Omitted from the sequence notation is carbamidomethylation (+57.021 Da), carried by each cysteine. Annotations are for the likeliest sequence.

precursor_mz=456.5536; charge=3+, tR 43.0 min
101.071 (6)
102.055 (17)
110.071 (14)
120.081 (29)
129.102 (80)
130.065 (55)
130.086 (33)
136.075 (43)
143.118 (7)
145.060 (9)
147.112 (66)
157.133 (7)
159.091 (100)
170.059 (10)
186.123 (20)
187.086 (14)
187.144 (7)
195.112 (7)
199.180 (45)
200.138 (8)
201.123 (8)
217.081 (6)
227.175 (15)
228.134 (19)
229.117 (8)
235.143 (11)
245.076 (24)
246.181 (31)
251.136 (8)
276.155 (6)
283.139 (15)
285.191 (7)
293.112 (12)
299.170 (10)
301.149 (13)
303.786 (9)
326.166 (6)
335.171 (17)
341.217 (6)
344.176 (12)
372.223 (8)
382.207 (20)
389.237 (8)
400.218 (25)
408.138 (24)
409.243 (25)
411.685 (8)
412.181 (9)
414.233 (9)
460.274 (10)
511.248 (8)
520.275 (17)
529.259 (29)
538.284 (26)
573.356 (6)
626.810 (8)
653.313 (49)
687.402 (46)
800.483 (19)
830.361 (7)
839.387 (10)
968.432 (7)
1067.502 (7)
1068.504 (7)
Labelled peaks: y1 at 147.112; y2 at 246.181; y3 at 409.243; y4 at 538.284; y5 at 653.313; y6 at 839.387; y7 at 968.432; y8 at 1067.502; y10++ at 626.810; b3 at 301.149; b4 at 400.218; b5 at 529.259; b7 at 830.361; y1-H2O at 129.102; y1-NH3 at 130.086; y4-H2O at 520.275; y6-NH3++ at 411.685; b3-H2O at 283.139; b4-H2O at 382.207; b5-H2O at 511.248; a2 at 145.060; a4 at 372.223; internal GK at 186.123; internal VE-CO at 201.123; internal DE-CO at 217.081; internal VE at 229.117; internal DE at 245.076; internal GKV at 285.191; internal EY at 293.112; internal DEY at 408.138; internal GKVE at 414.233; imm(E) at 102.055; imm(Y) at 136.075; imm(W) at 159.091; y8 isotope at 1068.504
Likeliest peptide: N[+0.9840]GKVEWDEYVK - high, 99%
Modified residues: deamidation on N1
Matched intensity: 65%
Bonds covered: 9 of 10
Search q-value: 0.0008
Measured neutral mass: 1366.639 Da

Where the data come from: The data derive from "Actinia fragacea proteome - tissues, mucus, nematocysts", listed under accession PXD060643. Organism of origin: Actinia fragacea. Conditions of this sample: extract: SDT buffer protein extract, trypsin digest. The protease here was trypsin. The instrument was Q Exactive HF, and the fragmentation method was HCD.